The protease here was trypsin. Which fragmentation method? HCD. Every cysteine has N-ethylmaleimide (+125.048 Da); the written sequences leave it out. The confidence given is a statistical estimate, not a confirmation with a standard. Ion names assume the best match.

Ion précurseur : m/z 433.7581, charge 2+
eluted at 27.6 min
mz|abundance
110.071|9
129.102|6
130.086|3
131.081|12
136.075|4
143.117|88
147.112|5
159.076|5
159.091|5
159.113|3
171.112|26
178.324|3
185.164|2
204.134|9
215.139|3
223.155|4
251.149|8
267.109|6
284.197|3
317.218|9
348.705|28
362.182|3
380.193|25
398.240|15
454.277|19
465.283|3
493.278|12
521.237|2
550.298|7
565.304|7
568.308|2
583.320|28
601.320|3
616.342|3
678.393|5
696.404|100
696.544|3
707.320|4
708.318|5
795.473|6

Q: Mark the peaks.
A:
147.112	y(1)
204.134	y(2)
317.218	y(3)
454.277	y(4)
583.320	y(5)
696.404	y(6)
348.705	y(6)++
795.473	y(7)
398.240	y(7)++
171.112	b(2)
284.197	b(3)
550.298	b(5)
129.102	y(1)-H2O
130.086	y(1)-NH3
565.304	y(5)-H2O
678.393	y(6)-H2O
143.117	a(2)
223.155	internal HL-CO
251.149	internal HL
267.109	internal EH
362.182	internal LEH-H2O
380.193	internal LEH
493.278	internal LEHL
110.071	H immonium

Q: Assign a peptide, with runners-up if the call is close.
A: AVLEHLGK (98%)

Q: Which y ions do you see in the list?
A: y1, y2, y3, y4, y5, y6 and y7.

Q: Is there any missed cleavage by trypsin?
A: Missed sites: 0.